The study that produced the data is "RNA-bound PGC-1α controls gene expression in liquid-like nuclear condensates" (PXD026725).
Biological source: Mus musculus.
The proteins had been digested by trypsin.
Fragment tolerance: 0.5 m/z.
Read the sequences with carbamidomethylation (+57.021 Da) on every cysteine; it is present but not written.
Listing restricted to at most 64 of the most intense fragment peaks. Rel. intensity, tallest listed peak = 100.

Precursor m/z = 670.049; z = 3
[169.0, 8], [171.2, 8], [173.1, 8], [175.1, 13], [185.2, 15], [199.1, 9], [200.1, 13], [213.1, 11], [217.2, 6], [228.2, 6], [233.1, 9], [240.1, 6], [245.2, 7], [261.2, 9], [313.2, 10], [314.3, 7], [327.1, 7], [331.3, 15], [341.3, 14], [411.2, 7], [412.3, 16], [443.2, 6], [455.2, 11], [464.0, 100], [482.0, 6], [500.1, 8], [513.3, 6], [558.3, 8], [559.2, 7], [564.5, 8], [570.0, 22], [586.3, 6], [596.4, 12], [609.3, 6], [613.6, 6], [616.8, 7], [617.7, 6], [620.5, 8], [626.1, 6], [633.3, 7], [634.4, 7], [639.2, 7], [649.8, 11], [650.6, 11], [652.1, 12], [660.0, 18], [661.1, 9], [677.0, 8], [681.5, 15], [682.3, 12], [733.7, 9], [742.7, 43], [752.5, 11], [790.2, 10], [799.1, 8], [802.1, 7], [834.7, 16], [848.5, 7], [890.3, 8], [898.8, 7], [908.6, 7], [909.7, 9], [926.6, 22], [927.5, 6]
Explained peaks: y1 +R at 175.1; y2 +R at 331.3; y8 at 926.6; y8(2+) at 464.0; y10(2+) +PD at 570.0; y11(2+) +T at 620.5; y13(2+) +FP at 742.7; y14(2+) +I at 799.1; y15(2+) +A at 834.7; b2 +LV at 213.1; b3 +Q at 341.3; b4 +A at 412.3; y12-H2O(2+) at 660.0; b7-NH3 at 752.5; a2 at 185.2; a3 or y2-H2O at 313.2; y8 iso1 at 927.5
Top candidate: LVQAIFPTPDPAALKDRR, 99%
Bonds covered: 9 of 17; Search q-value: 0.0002; Observed mass: 2007.125 Da; Order taken from the database: L1-V2, F6-P7, P9-D10, P11-D16